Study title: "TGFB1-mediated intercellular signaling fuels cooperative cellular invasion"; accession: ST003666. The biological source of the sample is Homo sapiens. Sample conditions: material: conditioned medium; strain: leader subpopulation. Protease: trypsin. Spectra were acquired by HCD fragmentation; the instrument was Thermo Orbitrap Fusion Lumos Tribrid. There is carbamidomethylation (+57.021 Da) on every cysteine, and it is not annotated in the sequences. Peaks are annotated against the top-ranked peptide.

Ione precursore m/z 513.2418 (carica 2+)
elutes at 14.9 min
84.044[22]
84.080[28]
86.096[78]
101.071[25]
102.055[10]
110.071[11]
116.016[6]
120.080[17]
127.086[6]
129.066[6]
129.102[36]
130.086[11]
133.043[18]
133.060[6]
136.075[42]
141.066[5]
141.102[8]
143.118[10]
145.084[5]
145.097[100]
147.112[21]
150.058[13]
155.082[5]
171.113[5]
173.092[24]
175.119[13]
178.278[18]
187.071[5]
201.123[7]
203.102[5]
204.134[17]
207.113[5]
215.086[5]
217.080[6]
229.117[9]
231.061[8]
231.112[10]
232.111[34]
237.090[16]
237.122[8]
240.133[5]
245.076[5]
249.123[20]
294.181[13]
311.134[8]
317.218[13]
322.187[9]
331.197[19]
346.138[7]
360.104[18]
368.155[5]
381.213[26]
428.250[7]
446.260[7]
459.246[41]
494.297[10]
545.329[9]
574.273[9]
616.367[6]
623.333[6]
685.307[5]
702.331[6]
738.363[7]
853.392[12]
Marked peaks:
| m/z | ion |
|---|---|
| 145.10 | a2 |
| 86.10 | immonium L/I |
| 129.10 | y1-H2O |
| 84.08 | immonium K-NH3 |
| 381.21 | y3 |
| 173.09 | b2 |
| 84.04 | immonium E-H2O |
| 147.11 | y1 |
| 360.10 | internal-DDE |
| 120.08 | immonium F |
| 294.18 | y2 |
| 853.39 | y7 |
| 130.09 | y1-NH3 |
| 494.30 | y4 |
| 102.06 | immonium E |
| 738.36 | y6 |
| 623.33 | y5 |
| 155.08 | b2-H2O |
Best match: TADDELSFK
Estimated confidence: 0.99
Other candidates: none
Molecular formula: C44H68N10O18; Matched intensity: 46%; Bond coverage: 7 of 8; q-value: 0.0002